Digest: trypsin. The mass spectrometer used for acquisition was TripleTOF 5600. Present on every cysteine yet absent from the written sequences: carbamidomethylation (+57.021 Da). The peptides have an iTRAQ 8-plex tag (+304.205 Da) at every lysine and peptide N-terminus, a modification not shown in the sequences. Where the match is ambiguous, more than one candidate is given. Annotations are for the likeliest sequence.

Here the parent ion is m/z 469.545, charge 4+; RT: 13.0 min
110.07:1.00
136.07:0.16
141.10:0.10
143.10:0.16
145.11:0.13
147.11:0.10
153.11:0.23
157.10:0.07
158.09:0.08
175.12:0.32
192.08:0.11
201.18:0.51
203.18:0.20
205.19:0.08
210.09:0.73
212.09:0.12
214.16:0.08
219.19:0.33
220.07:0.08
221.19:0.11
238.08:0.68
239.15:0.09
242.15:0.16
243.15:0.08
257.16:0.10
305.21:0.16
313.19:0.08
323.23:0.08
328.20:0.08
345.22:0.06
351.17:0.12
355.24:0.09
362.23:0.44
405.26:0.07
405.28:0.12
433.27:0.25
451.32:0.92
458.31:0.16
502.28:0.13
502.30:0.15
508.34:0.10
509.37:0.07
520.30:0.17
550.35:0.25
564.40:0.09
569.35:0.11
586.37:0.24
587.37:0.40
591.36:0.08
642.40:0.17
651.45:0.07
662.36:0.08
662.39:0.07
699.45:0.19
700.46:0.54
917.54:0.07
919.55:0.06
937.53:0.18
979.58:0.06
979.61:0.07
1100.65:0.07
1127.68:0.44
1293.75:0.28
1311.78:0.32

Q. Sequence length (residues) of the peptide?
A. The peptide has 13 residues.

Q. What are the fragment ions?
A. int. AAV 242.15, intact tag 305.21, b1+ 362.23, a2+ 405.28, b2+ 433.27, y1+ 451.32, b3-H2O+ 502.30, b3+ 520.30, y2+ 564.40, b5+ 662.39, b7+ 917.54, b9+ 1127.68, b11-H2O+ 1293.75, b11+ 1311.78

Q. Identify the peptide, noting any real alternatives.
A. GASAAVRPLPSLK [very strong, 99%]